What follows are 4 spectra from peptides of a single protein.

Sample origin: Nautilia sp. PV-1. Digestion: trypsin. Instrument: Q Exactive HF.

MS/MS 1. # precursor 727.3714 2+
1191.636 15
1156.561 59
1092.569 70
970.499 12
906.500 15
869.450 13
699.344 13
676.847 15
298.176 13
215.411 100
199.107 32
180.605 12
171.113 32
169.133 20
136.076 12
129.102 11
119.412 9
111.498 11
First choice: TPVGETGIITYM[Oxidation]R [99%]
What each peak is:
1191.636 15 "y11-CH4SO"
1156.561 59 "y10"
1092.569 70 "y10-CH4SO"
970.499 12 "y8"
906.500 15 "y8-CH4SO"
869.450 13 "y7"
699.344 13 "y5"
676.847 15 "y12++"
298.176 13 "b3"
215.411 100 "unknown"
199.107 32 "b2"
180.605 12 "unknown"
171.113 32 "a2"
169.133 20 "unknown"
136.076 12 "immonium Y"
129.102 11 "unknown"
119.412 9 "unknown"
111.498 11 "unknown"

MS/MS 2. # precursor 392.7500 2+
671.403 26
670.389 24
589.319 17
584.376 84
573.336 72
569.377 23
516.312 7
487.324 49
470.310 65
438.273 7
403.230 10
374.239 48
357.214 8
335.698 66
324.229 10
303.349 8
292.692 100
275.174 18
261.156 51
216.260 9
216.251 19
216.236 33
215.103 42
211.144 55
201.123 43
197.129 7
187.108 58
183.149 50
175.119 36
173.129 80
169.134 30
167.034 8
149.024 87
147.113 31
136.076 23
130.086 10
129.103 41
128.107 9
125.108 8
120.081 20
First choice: LSPLLNK [99%]
What each peak is:
671.403 26 "y6"
670.389 24 "unknown"
589.319 17 "unknown"
584.376 84 "y5"
573.336 72 "unknown"
569.377 23 "unknown"
516.312 7 "unknown"
487.324 49 "y4"
470.310 65 "unknown"
438.273 7 "PLLN internal"
403.230 10 "unknown"
374.239 48 "y3"
357.214 8 "y3-NH3"
335.698 66 "unknown"
324.229 10 "PLL internal"
303.349 8 "unknown"
292.692 100 "y5++"
275.174 18 "unknown"
261.156 51 "y2"
216.260 9 "unknown"
216.251 19 "unknown"
216.236 33 "unknown"
215.103 42 "unknown"
211.144 55 "unknown"
201.123 43 "b2"
197.129 7 "unknown"
187.108 58 "unknown"
183.149 50 "unknown"
175.119 36 "unknown"
173.129 80 "a2"
169.134 30 "unknown"
167.034 8 "unknown"
149.024 87 "unknown"
147.113 31 "y1"
136.076 23 "unknown"
130.086 10 "y1-NH3"
129.103 41 "y1-H2O"
128.107 9 "unknown"
125.108 8 "unknown"
120.081 20 "unknown"
Apparently also in the isolation window: LPGIVER, charge 2, m/z 392.24; its peaks: y1 (175.119), b2 (211.144), y3 (403.230), y4 (516.312), y5 (573.336), y6 (670.389)

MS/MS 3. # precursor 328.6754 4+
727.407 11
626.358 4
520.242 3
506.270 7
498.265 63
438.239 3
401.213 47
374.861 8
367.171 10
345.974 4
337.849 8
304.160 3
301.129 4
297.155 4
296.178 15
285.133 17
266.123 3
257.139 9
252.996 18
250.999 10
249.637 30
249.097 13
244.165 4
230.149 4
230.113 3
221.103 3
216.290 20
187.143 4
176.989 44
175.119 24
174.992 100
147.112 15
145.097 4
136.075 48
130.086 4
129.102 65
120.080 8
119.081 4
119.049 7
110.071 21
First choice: ATQHFTKPPER [99%]
What each peak is:
727.407 11 "y6"
626.358 4 "y5"
520.242 3 "unknown"
506.270 7 "y8++"
498.265 63 "y4"
438.239 3 "unknown"
401.213 47 "y3"
374.861 8 "unknown"
367.171 10 "TQH internal"
345.974 4 "unknown"
337.849 8 "y8+++"
304.160 3 "y2"
301.129 4 "unknown"
297.155 4 "unknown"
296.178 15 "unknown"
285.133 17 "unknown"
266.123 3 "unknown"
257.139 9 "unknown"
252.996 18 "unknown"
250.999 10 "unknown"
249.637 30 "y4++"
249.097 13 "unknown"
244.165 4 "unknown"
230.149 4 "unknown"
230.113 3 "unknown"
221.103 3 "unknown"
216.290 20 "unknown"
187.143 4 "unknown"
176.989 44 "unknown"
175.119 24 "y1"
174.992 100 "unknown"
147.112 15 "unknown"
145.097 4 "a2"
136.075 48 "unknown"
130.086 4 "unknown"
129.102 65 "unknown"
120.080 8 "immonium F"
119.081 4 "unknown"
119.049 7 "unknown"
110.071 21 "immonium H"

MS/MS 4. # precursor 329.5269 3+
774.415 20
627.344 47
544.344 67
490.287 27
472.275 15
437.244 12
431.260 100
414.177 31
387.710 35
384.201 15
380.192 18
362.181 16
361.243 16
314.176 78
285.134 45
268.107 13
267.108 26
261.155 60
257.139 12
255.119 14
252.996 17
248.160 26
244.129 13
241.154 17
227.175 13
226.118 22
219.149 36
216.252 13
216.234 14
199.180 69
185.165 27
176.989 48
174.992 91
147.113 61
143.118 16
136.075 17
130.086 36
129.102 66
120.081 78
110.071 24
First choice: IVFHEITK [99%]
What each peak is:
774.415 20 "y6"
627.344 47 "y5"
544.344 67 "unknown"
490.287 27 "y4"
472.275 15 "y4-H2O"
437.244 12 "y7++"
431.260 100 "unknown"
414.177 31 "FHE internal"
387.710 35 "y6++"
384.201 15 "VFH internal"
380.192 18 "HEI internal"
362.181 16 "HEI-H2O internal"
361.243 16 "y3"
314.176 78 "y5++"
285.134 45 "unknown"
268.107 13 "unknown"
267.108 26 "unknown"
261.155 60 "unknown"
257.139 12 "unknown"
255.119 14 "unknown"
252.996 17 "unknown"
248.160 26 "y2"
244.129 13 "unknown"
241.154 17 "unknown"
227.175 13 "unknown"
226.118 22 "unknown"
219.149 36 "unknown"
216.252 13 "unknown"
216.234 14 "unknown"
199.180 69 "unknown"
185.165 27 "a2"
176.989 48 "unknown"
174.992 91 "unknown"
147.113 61 "y1"
143.118 16 "unknown"
136.075 17 "unknown"
130.086 36 "y1-NH3"
129.102 66 "y1-H2O"
120.081 78 "immonium F"
110.071 24 "immonium H"

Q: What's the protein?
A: DNA topoisomerase 1 (topA, B9L7D9, Nautilia profundicola).

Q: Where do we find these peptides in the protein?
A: IVFHEITK (109-116), LSPLLNK (151-157), TPVGETGIITYMR (287-299), ATQHFTKPPER (441-451).

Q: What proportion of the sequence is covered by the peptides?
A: That is 39 of 728 residues, so 5%.